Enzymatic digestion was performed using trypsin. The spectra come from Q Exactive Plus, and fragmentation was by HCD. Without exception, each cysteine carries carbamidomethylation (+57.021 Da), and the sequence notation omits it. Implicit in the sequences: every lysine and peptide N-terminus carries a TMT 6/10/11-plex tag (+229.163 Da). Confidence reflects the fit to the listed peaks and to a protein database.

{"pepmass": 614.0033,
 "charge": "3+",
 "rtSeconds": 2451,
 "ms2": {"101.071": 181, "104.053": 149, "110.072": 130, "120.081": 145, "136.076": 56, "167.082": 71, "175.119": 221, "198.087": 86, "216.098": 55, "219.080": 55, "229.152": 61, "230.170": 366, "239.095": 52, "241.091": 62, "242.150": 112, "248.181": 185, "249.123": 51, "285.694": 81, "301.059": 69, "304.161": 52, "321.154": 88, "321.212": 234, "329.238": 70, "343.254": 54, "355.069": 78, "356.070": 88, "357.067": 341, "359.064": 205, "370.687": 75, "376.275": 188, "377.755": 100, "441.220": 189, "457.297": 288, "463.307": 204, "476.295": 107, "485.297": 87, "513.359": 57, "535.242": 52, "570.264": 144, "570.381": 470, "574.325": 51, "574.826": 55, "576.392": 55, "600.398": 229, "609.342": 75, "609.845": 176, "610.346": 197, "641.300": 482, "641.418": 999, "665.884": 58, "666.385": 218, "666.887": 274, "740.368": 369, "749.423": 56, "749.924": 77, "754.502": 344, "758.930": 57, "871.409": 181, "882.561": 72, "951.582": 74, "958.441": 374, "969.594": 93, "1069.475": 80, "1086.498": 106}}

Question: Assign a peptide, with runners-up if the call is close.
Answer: VQLALQSMVAEHER
Match probability: 0.99

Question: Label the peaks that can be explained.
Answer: immonium Q at 101.07 | immonium M at 104.05 | immonium H at 110.07 | y1 at 175.12 | QS-H2O internal at 198.09 | QS internal at 216.10 | SM internal at 219.08 | intact tag at 230.17 | QL internal at 242.15 | y2 at 304.16 | y5(2+) at 321.15 | b1 at 329.24 | y6(2+) at 370.69 | y3 at 441.22 | b2 at 457.30 | y9-NH3(2+) at 535.24 | y4 at 570.26 | b3 at 570.38 | y5 at 641.30 | b4 at 641.42 | y6 at 740.37 | b5 at 754.50 | y7 at 871.41 | b6 at 882.56 | b7-H2O at 951.58 | y8 at 958.44 | b7 at 969.59 | y9-NH3 at 1069.48 | y9 at 1086.50

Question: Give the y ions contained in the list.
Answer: y1, y2, y3, y4, y5, y6, y7, y8 and y9.